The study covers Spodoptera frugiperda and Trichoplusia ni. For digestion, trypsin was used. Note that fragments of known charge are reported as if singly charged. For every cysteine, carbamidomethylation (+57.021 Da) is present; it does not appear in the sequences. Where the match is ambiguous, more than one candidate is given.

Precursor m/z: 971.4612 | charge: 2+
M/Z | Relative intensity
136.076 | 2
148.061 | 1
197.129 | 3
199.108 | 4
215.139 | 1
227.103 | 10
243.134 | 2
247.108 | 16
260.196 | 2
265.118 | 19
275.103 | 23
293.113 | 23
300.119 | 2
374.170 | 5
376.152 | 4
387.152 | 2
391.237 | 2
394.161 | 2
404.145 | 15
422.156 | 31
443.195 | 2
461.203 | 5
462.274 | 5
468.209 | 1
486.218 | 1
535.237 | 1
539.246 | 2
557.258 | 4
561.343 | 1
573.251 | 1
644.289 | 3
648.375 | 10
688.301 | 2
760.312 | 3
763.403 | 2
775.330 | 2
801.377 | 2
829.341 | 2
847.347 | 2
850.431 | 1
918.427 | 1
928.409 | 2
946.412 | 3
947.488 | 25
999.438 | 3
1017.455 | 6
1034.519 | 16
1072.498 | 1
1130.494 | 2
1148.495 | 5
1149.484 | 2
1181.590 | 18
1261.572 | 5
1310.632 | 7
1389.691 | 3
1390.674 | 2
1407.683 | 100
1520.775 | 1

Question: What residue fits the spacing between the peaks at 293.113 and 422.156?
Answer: That is a gap of 129.043, so it matches glutamate (E) (residue mass 129.043).

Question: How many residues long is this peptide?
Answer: Length: 17 residues.

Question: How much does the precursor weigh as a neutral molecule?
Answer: 1940.908 Da, obtained as 2 × (m/z − 1.00728).

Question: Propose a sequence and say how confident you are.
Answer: EYEIPEFSPSDSVAMLK - firm, 99%

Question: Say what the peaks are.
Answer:
260.196 y_2+ +LK
391.237 y_3+ +M
462.274 y_4+ +A
561.343 y_5+ +V
648.375 y_6+ +S
763.403 y_7+ +D
850.431 y_8+ +S
947.488 y_9+ +P
1034.519 y_10+ +S
1181.590 y_11+ +F
1310.632 y_12+ +E
1407.683 y_13+ +P
1520.775 y_14+ +I
293.113 b_2+ +EY
422.156 b_3+ +E
535.237 b_4+ +I
275.103 b_2-H2O+
404.145 b_3-H2O+
265.118 a_2+
394.161 a_3+
199.108 int PE-CO
215.139 int EI-CO
227.103 int PE
243.134 int EI
300.119 int PSD
374.170 int PEF
387.152 int SPSD
461.203 int PEFS
486.218 int PSDSV
557.258 int PSDSVA
136.076 imm. Y

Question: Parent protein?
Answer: Ubiquitin-like domain-containing CTD phosphatase 1 (LOC118270351, A0A2H1VVM5, Spodoptera frugiperda), residues 19 to 35 (not unique: other genes encoding it, 1).

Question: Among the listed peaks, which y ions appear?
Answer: y2, y3, y4, y5, y6, y7, y8, y9, y10, y11, y12, y13 and y14.

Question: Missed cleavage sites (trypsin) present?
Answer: None.